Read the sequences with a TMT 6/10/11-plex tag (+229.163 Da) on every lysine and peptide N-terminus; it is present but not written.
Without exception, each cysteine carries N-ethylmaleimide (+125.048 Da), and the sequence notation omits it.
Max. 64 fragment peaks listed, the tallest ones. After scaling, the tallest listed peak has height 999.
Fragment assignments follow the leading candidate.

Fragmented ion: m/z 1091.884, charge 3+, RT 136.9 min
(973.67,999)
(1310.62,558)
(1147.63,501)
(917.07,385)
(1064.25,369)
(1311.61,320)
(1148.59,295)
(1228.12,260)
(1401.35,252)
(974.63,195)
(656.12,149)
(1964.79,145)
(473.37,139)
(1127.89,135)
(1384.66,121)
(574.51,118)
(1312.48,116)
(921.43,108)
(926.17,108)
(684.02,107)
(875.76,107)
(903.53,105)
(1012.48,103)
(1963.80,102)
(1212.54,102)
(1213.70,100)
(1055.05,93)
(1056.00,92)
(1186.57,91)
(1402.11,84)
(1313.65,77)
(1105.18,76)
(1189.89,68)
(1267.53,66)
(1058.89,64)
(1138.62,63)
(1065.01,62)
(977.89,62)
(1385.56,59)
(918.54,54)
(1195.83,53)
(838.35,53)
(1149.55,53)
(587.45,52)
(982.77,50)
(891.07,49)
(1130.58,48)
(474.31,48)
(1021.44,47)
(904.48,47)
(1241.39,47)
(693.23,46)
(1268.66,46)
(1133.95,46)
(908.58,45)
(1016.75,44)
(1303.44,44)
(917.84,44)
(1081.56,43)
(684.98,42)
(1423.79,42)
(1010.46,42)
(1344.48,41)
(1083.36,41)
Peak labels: 473.37 (y2+ +PK), 587.45 (y3+ +N), 903.53 (y6+ +STQ), 1147.63 (y8+ +PF), 574.51 (y8++), 1310.62 (y9+ +Y), 656.12 (y9++), 1423.79 (y10+ +I), 1010.46 (b7+), 1081.56 (b8+ +A), 1212.54 (b9+ +M), 1313.65 (b10+ +T), 1384.66 (b11+ +A), 875.76 (b14++ +SDY), 926.17 (b15++ +T), 1963.80 (b16+ +I), 1064.25 (b17++ +Y), 1401.35 (b23++), 1130.58 (y8-NH3+), 917.07 (b15-H2O++), 973.67 (b16-H2O++), 1055.05 (b17-H2O++), 474.31 (y2+ isotope), 904.48 (y6+ isotope), 1148.59 (y8+ isotope), 1311.61 (y9+ isotope), 1385.56 (b11+ isotope), 1964.79 (b16+ isotope)
Proposed peptide: SLSTFMNAMTASDYTIYPFSTQNPK
Estimated probability: 99%
Elemental formula: C141[13C]8H227N31[15N]2O45S2 | Cleavages seen: 12 of 24 | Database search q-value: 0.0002 | Source protein: Presequence protease, mitochondrial (Pitrm1, Q8K411) | Organism: Mus musculus

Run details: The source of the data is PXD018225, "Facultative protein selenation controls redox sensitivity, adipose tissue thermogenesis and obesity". The sample under study is from Mus musculus. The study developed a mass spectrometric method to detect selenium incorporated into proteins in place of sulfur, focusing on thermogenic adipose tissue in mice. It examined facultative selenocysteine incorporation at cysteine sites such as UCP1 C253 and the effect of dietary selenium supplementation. The peptides come from proteins digested with trypsin. Spectra were acquired by CID fragmentation; the instrument was LTQ Orbitrap Velos. MS2 resolution: low (0.5 m/z tolerance).